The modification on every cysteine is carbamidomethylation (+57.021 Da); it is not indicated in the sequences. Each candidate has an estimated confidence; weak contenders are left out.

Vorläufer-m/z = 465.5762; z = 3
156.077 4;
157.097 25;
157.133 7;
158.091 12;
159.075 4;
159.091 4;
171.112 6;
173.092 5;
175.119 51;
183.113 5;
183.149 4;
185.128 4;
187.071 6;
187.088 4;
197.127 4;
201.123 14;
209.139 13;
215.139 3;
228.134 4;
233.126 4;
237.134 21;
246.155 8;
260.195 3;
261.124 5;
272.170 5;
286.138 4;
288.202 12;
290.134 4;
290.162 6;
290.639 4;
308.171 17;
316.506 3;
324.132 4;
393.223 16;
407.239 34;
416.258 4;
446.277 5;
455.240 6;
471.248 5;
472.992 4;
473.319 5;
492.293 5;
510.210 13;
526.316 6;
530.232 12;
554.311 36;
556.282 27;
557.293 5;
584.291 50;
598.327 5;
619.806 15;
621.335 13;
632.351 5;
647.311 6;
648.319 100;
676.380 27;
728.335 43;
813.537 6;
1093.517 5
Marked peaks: 175.119: y1 | 728.335: y6 | 554.311: b5 | 407.239: b4 | 556.282: y4 | 237.134: b2 | 308.171: b3 | 393.223: y3 | 209.139: a2 | 158.091: y1-NH3 | 246.155: y2 | 526.316: a5 | 290.162: b3-H2O | 286.138: internal-IGD
Leading candidate: HVAVFIGDYFAR [very high, 99%]
Elemental formula: C67H95N17O16; Calculated monoisotopic mass: 1393.7143 Da; Backbone bonds with an ion: 9 of 11; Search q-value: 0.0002; From protein: Peptidyl-dipeptidase, putative (SPO0414, Q5LWC8); Protein positions: 400-411; Protein's organism: Ruegeria pomeroyi; Observed mass: 1393.707 Da; Order not fixed by the main ion series: H1-V2, G7-D8

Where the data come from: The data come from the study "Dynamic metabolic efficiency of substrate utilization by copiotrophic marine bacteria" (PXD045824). Organisms in this study: Alteromonas macleodii and Ruegeria pomeroyi DSS-3. Proteolytic enzyme: trypsin. Note that the instrument was Orbitrap Fusion.